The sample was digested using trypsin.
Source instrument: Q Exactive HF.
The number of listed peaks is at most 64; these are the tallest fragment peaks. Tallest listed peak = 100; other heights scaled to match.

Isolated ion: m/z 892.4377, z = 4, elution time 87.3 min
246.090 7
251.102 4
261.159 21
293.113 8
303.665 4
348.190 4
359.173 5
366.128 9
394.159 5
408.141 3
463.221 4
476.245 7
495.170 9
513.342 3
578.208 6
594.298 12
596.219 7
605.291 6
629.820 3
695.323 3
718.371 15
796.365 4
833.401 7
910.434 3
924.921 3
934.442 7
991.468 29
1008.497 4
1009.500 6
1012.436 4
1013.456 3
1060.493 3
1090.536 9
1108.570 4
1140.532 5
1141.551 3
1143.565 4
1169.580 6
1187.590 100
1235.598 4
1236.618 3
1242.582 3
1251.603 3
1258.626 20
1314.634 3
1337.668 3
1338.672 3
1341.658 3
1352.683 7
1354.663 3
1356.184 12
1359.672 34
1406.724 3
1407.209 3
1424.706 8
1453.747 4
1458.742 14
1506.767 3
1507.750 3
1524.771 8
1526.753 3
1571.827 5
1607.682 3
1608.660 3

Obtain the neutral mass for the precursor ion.
The calculation (m/z − 1.00728) × 4 returns 3565.722 Da.

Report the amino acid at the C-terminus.
R, arginine.

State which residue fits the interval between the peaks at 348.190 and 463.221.
For a gap of 115.031, the match is aspartate (D), with residue mass 115.027.

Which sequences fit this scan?
FISDYETPISEHMTSEKLVTAPVGTDLETAER, 0.99

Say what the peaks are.
1187.590 -> y11, 1359.672 -> y13, 991.468 -> y9, 261.159 -> b2, 1258.626 -> y12, 718.371 -> y6, 1458.742 -> y14, 594.298 -> y11²⁺, 1356.184 -> y25²⁺, 495.170 -> int(SDYE), 366.128 -> int(SDY), 1090.536 -> y10, 293.113 -> int(YE), 934.442 -> y8, 476.245 -> y4, 833.401 -> y7, 605.291 -> y5, 1169.580 -> y11-H2O, 1571.827 -> y15, 394.159 -> int(YET), 463.221 -> b4, 348.190 -> b3, 408.141 -> int(DYE), 629.820 -> y12²⁺, 1341.658 -> y13-H2O

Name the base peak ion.
It is y11 at m/z 1187.590: the last 11 residues (PVGTDLETAER), charge 1+.

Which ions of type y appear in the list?
y4, y5, y6, y7, y8, y9, y10, y11, y12, y13, y14, y15 and y25.

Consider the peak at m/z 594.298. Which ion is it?
It is y11²⁺ at m/z 594.298: the last 11 residues (PVGTDLETAER), charge 2+.

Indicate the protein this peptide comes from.
Inosine-5'-monophosphate dehydrogenase (guaB, A0AAX1K1D5), residues 147 to 178.